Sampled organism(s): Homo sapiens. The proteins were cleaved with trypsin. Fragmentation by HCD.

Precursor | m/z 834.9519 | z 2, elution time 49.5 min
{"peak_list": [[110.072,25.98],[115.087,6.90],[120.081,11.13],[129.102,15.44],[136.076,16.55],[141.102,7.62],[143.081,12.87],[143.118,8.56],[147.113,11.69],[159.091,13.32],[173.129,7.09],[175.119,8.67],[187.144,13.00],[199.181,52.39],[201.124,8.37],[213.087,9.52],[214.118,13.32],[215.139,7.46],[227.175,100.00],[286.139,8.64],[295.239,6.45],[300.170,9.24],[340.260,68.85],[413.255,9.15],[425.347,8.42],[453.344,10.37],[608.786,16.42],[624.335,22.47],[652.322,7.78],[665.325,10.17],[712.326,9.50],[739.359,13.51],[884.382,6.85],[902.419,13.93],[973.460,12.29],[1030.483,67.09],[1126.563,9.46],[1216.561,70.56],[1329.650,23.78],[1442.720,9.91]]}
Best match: LIIIWGAYDGKYEK (secure, 99%)
Mods: none
Elemental formula: C81H121N17O21
Theoretical neutral mass: 1667.8923 Da
Protein match: WD repeat-containing protein 5B (WDR5B, Q86VZ2)
Position in protein: 64-77
Taxon: Homo sapiens
Fragment assignments: 129.102: y1-H2O, 136.076: immonium Y, 147.113: y1, 159.091: immonium W, 199.181: a2, 227.175: b2, 300.170: int(IW), 340.260: b3, 413.255: int(IIW), 425.347: a4, 453.344: b4, 608.786: y10²⁺, 624.335: y5, 665.325: y11²⁺, 739.359: y6, 902.419: y7, 973.460: y8, 1030.483: y9, 1216.561: y10, 1329.650: y11, 1442.720: y12